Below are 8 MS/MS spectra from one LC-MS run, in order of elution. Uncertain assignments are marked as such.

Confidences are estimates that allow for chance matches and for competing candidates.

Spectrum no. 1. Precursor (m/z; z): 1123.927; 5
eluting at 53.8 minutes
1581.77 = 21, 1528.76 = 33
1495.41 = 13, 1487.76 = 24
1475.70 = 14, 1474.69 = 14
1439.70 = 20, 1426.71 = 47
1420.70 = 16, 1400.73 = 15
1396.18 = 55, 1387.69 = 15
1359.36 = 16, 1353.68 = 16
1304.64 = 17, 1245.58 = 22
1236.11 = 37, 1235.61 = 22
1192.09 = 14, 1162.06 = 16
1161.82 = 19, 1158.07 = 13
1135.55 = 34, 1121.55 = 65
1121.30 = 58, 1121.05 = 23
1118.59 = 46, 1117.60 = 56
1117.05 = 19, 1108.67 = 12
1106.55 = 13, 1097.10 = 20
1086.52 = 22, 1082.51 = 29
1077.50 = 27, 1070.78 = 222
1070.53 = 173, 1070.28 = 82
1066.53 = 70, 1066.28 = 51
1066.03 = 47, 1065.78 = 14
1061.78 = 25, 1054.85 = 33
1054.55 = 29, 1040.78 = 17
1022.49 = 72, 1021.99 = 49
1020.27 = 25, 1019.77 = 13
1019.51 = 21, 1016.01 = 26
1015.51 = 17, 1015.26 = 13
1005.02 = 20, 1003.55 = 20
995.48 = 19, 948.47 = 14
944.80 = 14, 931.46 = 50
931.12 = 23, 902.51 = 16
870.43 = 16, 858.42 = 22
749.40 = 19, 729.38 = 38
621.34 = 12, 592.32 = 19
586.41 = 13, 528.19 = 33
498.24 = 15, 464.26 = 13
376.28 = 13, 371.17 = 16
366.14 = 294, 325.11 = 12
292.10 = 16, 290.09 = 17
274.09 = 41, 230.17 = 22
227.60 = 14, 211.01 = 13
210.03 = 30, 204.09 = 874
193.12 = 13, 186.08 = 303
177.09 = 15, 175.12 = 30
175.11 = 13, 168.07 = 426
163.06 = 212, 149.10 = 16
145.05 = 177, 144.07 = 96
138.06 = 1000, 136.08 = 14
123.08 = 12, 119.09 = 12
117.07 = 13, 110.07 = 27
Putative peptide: [+229.1629]-LENITNPWSPSHSLVQPTLEQTQYSHEHQAAFR plus an N-glycan near 1541 Da; its composition is open - very likely, 90%
Precursor neutral mass: 5614.599 Da
Identified fragments: 110.07 immonium H, 136.08 immonium Y, 138.06 ox HexNAc fragment, 144.07 ox HexNAc fragment, 168.07 ox HexNAc-2H2O, 175.12 y1, 186.08 ox HexNAc-H2O, 204.09 ox HexNAc, 230.17 cleaved tag, 366.14 ox HexHexNAc, 371.17 int. PWS, 464.26 y4, 498.24 y8(2+), 528.19 ox Hex2HexNAc, 592.32 y5, 621.34 int. PSHSLV, 729.38 y6, 858.42 y7, 931.12 y24(3+), 931.46 y24(3+) isotope, 995.48 y8, 1019.51 Y0(4+), 1019.77 Y0(4+) isotope, 1021.99 y17(2+), 1022.49 y17(2+) isotope, 1070.28 Y1(4+), 1070.53 Y1(4+) isotope, 1070.78 Y1(4+) 2nd isotope, 1077.50 y18-NH3(2+), 1082.51 y9, 1121.05 Y2(4+), 1121.30 Y2(4+) isotope, 1121.55 Y2(4+) 2nd isotope, 1135.55 y19(2+), 1192.09 y20(2+), 1235.61 y21(2+), 1236.11 y21(2+) isotope, 1245.58 y10, 1396.18 y24(2+), 1426.71 Y1(3+), 1439.70 y25(2+), 1474.69 y12, 1475.70 y12 isotope

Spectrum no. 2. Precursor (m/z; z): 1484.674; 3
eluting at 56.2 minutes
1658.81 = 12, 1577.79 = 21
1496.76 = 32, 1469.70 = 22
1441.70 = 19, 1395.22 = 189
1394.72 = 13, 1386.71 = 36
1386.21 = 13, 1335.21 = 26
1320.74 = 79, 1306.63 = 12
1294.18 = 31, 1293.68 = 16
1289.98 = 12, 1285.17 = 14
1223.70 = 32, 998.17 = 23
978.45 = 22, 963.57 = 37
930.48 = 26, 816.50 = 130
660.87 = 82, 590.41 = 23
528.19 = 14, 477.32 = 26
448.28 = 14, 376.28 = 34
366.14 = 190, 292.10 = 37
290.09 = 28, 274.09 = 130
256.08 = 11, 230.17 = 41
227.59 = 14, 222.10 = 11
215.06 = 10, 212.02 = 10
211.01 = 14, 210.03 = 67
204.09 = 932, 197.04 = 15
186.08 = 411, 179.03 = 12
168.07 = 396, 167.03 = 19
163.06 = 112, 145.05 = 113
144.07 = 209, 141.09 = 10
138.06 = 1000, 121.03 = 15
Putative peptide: [+229.1629]-C[+57.0215]RNDTLNYPPYFPELTK[+229.1629] plus an N-glycan near 1865 Da; its composition is open, taking the precursor as the M+1 isotope peak - very likely, 90%
Precursor neutral mass: 4451.000 Da
Identified fragments: 138.06 ox HexNAc fragment, 144.07 ox HexNAc fragment, 168.07 ox HexNAc-2H2O, 186.08 ox HexNAc-H2O, 204.09 ox HexNAc, 230.17 cleaved tag, 366.14 ox HexHexNAc, 376.28 y1, 477.32 y2, 528.19 ox Hex2HexNAc, 590.41 y3, 660.87 y9(2+), 816.50 y5, 930.48 Y1(3+), 963.57 y6, 998.17 Y2(3+), 1223.70 y8, 1293.68 Y0(2+), 1294.18 Y0(2+) isotope, 1320.74 y9, 1395.22 Y1(2+), 1496.76 Y2(2+), 1577.79 Y3(2+), 1658.81 Y4(2+)

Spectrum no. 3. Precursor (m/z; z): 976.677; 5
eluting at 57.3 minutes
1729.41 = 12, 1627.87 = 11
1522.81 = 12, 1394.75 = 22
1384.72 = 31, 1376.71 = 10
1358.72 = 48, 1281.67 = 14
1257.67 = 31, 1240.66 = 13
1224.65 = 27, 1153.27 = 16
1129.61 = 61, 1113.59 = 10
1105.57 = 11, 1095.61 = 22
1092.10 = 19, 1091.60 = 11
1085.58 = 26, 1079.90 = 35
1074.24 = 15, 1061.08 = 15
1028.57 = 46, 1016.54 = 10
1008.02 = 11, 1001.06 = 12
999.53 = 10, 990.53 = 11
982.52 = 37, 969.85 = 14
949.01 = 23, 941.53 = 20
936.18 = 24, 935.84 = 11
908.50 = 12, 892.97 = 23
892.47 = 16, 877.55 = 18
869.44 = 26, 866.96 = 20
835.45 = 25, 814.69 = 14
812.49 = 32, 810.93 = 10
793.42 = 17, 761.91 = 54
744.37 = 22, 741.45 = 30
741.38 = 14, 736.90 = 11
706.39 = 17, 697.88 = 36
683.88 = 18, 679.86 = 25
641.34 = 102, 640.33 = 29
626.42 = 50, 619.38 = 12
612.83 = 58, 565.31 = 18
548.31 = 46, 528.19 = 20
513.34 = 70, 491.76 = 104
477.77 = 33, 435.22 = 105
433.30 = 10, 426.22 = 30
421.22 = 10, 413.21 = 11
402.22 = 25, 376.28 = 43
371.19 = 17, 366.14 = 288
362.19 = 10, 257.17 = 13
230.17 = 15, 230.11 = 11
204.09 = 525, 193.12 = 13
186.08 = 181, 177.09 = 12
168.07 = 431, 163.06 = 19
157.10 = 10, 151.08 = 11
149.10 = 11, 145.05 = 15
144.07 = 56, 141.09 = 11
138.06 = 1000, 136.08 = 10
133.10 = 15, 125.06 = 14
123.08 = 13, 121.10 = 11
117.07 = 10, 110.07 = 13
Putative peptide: [+229.1629]-GDTHTQILEGLQFNLTQTSEADIHK[+229.1629] carrying about 1623 Da of N-glycan of unsettled composition, taking the precursor as the M+2 isotope peak - very likely, 90%
Precursor neutral mass: 4878.349 Da
Identified fragments: 110.07 immonium H, 138.06 ox HexNAc fragment, 144.07 ox HexNAc fragment, 168.07 ox HexNAc-2H2O, 186.08 ox HexNAc-H2O, 204.09 ox HexNAc, 230.11 int. TQ, 257.17 y2(2+), 362.19 b5-H2O(2+), 366.14 ox HexHexNAc, 371.19 b5(2+), 376.28 y1, 402.22 b2, 426.22 b6-H2O(2+), 435.22 b6(2+), 491.76 b7(2+), 513.34 y2, 528.19 ox Hex2HexNAc, 548.31 b8(2+), 565.31 y8(2+), 612.83 b9(2+), 626.42 y3, 640.33 b4, 641.34 b10(2+), 679.86 y10(2+), 697.88 b11(2+), 741.45 y4, 761.91 b12(2+), 793.42 y12(2+), 812.49 y5, 835.45 b13(2+), 866.96 y13(2+), 869.44 b6, 892.47 b14(2+), 892.97 b14(2+) isotope, 941.53 y6, 949.01 b15(2+), 982.52 b7, 990.53 b16-H2O(2+), 999.53 b16(2+), 1028.57 y7, 1085.58 Y0(3+), 1095.61 b8, 1105.57 b18-NH3(2+), 1129.61 y8, 1153.27 Y1(3+), 1224.65 b9, 1257.67 y9, 1281.67 b10, 1358.72 y10, 1394.75 b11, 1522.81 b12, 1627.87 Y0(2+), 1729.41 Y1(2+)

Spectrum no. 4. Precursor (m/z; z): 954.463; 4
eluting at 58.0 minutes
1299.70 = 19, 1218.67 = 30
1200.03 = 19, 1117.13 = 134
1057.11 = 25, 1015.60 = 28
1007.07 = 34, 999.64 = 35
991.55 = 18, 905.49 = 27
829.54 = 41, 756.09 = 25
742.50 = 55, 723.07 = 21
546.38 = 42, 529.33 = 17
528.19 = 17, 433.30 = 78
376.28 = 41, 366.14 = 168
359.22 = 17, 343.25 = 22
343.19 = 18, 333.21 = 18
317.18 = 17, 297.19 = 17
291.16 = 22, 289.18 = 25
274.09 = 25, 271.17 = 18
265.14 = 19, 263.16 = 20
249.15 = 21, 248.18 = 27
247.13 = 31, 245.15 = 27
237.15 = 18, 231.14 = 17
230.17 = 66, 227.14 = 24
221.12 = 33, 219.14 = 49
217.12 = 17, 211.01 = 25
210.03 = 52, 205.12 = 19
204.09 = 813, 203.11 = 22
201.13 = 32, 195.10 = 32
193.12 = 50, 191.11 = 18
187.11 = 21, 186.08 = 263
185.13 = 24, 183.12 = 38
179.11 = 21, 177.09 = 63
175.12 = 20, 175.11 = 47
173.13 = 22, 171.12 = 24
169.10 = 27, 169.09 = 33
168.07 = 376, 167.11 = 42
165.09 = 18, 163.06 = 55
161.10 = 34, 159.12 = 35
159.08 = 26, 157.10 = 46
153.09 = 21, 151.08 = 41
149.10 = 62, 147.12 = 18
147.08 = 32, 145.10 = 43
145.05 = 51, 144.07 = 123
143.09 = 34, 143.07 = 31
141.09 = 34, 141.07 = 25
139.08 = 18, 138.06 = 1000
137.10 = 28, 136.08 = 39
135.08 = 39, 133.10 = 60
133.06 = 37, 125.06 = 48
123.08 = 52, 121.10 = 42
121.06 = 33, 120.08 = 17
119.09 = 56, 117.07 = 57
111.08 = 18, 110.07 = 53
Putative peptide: [+229.1629]-IWVN[+1784.6344]SSDGISPVIGK[+229.1629] - very likely, 90%
Modified residues: a TMT 6/10/11-plex tag on the N-terminus, an N-glycan of composition HexNAc4Hex6 on N4 and a TMT 6/10/11-plex tag on K15; Bond coverage: 8 of 14; Protein: Sucrase-isomaltase, intestinal (Mgam, A0A571BF69); Precursor neutral mass: 3813.823 Da; Residues the ladder does not order: V3-D7, G8-I9, P11-V12
Identified fragments: 138.06 ox HexNAc fragment, 144.07 ox HexNAc fragment, 168.07 ox HexNAc-2H2O, 186.08 ox HexNAc-H2O, 204.09 ox HexNAc, 230.17 cleaved tag, 343.25 b1, 366.14 ox HexHexNAc, 376.28 y1, 433.30 y2, 528.19 ox Hex2HexNAc, 529.33 b2, 546.38 y3, 742.50 y5, 829.54 y6, 999.64 y8, 1015.60 Y0(2+), 1117.13 Y1(2+), 1218.67 Y2(2+), 1299.70 Y3(2+)

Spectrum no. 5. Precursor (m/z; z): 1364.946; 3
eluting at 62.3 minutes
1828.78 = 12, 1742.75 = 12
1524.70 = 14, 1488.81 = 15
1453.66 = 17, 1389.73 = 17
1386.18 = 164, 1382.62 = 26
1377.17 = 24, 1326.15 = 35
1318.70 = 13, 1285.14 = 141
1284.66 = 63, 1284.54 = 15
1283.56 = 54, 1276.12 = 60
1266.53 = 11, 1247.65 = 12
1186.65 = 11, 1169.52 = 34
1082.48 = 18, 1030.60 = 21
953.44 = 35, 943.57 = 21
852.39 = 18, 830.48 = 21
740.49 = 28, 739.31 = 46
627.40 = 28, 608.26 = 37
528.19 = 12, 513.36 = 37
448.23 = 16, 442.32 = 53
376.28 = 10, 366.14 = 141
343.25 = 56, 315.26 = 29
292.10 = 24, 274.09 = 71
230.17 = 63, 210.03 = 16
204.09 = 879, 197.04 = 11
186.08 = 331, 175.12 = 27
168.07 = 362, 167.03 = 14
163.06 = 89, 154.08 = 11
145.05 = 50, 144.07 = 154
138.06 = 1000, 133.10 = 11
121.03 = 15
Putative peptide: not identified
Precursor neutral mass: 4091.816 Da

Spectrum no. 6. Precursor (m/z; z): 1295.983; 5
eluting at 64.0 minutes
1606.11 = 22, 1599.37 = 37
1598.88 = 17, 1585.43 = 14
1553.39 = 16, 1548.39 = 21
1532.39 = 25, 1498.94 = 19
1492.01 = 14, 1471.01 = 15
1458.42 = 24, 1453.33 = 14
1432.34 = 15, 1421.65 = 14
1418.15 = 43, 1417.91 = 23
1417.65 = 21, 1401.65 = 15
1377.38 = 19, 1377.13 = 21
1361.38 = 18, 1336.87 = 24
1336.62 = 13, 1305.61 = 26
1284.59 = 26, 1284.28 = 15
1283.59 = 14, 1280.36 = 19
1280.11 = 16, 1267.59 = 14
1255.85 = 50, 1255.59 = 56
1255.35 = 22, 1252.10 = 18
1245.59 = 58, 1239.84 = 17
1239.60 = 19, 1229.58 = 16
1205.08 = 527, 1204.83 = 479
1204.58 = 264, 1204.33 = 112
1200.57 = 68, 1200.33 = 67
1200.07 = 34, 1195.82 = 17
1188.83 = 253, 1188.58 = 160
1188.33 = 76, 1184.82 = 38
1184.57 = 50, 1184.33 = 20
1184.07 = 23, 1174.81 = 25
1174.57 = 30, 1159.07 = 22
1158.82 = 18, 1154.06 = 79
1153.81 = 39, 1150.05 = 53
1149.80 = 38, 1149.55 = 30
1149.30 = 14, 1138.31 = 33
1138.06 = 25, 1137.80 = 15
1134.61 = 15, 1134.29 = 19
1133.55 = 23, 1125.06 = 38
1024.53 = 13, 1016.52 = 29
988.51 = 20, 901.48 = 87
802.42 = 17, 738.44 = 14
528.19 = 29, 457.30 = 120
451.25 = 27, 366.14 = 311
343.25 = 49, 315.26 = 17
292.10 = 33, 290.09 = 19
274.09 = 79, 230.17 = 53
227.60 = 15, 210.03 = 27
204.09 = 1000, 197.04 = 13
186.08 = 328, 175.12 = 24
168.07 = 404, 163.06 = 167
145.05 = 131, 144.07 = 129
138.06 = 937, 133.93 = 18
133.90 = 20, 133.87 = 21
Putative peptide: unknown
Precursor neutral mass: 6474.879 Da

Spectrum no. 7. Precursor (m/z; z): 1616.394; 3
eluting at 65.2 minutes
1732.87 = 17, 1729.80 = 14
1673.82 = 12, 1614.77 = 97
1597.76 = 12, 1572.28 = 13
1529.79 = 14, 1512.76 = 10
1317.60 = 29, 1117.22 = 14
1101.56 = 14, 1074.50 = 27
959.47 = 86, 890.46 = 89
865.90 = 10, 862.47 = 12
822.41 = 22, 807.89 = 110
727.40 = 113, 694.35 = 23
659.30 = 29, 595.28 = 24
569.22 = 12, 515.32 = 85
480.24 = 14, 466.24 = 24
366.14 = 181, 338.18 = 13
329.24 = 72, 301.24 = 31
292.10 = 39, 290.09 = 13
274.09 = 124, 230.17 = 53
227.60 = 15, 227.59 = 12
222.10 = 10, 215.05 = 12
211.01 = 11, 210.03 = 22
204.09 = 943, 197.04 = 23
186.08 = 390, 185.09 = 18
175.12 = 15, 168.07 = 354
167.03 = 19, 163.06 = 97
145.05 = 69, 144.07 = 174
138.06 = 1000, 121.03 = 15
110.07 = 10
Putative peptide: [+229.1629]-VWPDYPNITVDPSLGWDHQVEQYR plus an N-glycan near 1703 Da; its composition is open, taking the precursor as the M+1 isotope peak - very likely, 90%
Precursor neutral mass: 4846.160 Da
Identified fragments: 110.07 immonium H, 138.06 ox HexNAc fragment, 144.07 ox HexNAc fragment, 168.07 ox HexNAc-2H2O, 175.12 y1, 185.09 int. PS, 186.08 ox HexNAc-H2O, 204.09 ox HexNAc, 230.17 cleaved tag, 301.24 a1, 329.24 b1, 338.18 y2, 366.14 ox HexHexNAc, 466.24 y3, 480.24 y7(2+), 515.32 b2, 595.28 y4, 659.30 y10(2+), 694.35 y5, 727.40 b4, 807.89 y13(2+), 822.41 y6, 862.47 a5, 890.46 b5, 959.47 y7, 1074.50 y8, 1101.56 b7, 1317.60 y10, 1512.76 b11-NH3, 1529.79 b11, 1572.28 Y0(2+), 1614.77 y13, 1673.82 Y1(2+), 1729.80 y14

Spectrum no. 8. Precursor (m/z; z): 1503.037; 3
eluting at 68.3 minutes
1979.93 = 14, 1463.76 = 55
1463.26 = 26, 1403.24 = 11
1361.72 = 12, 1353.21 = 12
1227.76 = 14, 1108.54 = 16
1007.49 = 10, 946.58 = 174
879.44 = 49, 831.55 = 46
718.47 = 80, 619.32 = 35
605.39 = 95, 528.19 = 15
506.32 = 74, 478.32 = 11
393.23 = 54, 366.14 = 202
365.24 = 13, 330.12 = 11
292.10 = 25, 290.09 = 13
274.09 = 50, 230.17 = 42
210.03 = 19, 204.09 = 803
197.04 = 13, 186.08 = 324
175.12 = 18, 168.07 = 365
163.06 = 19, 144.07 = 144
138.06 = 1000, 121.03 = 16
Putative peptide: [+229.1629]-YIVILDPAISGNETQPYPAFER carrying about 1785 Da of N-glycan of unsettled composition - very likely, 90%
Precursor neutral mass: 4506.089 Da
Identified fragments: 138.06 ox HexNAc fragment, 144.07 ox HexNAc fragment, 168.07 ox HexNAc-2H2O, 175.12 y1, 186.08 ox HexNAc-H2O, 204.09 ox HexNAc, 230.17 cleaved tag, 365.24 a1, 366.14 ox HexHexNAc, 393.23 b1, 478.32 a2, 506.32 b2, 528.19 ox Hex2HexNAc, 605.39 b3, 619.32 y5, 718.47 b4, 831.55 b5, 879.44 y7, 946.58 b6, 1007.49 y8, 1108.54 y9, 1227.76 b9, 1361.72 Y0(2+), 1463.26 Y1(2+), 1463.76 Y1(2+) isotope

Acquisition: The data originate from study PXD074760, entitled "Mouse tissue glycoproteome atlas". Sampled organism(s): Mus musculus. This study builds a tissue-resolved N-glycoproteome and proteome atlas of adult male and female C57BL/6N mice across 19 tissues to find sex-linked glycosylation differences. For each tissue, digests from five male and five female mice plus a pooled reference were TMT11plex-labelled, then analysed as HILIC-enriched glycopeptide and unenriched peptide fractions. Experimental condition: strain: C57BL/6N; material: small intestine; extract: glycopeptide enriched (ZIC-HILIC); sex: 5 male and 5 female mice plus pooled reference in one TMT set. Peptides were produced with trypsin as the protease. Instrument = Orbitrap Exploris 240; fragmentation = HCD.